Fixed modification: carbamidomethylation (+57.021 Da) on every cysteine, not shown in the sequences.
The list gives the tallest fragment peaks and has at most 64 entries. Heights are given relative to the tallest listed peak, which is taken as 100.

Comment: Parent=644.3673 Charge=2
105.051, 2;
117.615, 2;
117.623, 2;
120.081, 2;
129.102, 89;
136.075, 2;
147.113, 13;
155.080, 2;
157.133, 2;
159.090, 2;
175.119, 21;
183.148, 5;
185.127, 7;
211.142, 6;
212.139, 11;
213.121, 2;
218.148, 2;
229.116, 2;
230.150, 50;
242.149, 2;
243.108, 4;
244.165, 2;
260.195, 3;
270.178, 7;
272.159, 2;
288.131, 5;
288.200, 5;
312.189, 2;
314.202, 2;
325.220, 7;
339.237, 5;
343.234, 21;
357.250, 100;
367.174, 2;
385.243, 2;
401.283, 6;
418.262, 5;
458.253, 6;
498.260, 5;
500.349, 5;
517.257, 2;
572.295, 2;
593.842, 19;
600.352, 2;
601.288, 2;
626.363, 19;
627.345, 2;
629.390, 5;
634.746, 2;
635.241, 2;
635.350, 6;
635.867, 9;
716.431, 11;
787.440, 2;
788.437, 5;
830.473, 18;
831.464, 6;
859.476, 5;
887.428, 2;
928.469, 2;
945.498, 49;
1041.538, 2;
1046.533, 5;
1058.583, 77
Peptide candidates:
1. TKIDNSEVIIR | 0.99
Formula: C55H98N16O19
Calculated mass: 1286.7194 Da
Bonds covered: 10 of 10
From protein: Luciferin 4-monooxygenase (PSYICH_LOCUS7509, A0A9P0CUF8)
Residues: 383-393
Order not shown by the fragments: none
Fragment matches:
  175.119 y1
  212.139 b2-H2O
  213.121 b2-NH3
  229.116 internal-ID
  230.150 b2
  288.200 y2
  325.220 b3-H2O
  343.234 b3
  401.283 y3
  458.253 b4
  500.349 y4
  572.295 b5
  593.842 y10++
  629.390 y5
  635.350 parent-H2O++
  716.431 y6
  830.473 y7
  928.469 y8-NH3
  945.498 y8
  1058.583 y9

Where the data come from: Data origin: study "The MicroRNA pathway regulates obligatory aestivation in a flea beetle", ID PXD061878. The sample analysed here came from Psylliodes chrysocephalus. Recorded for this sample: material: whole body, adult females (pool of 4). Digestion of the proteins employed trypsin. Spectra were acquired by HCD fragmentation; the instrument was Q Exactive.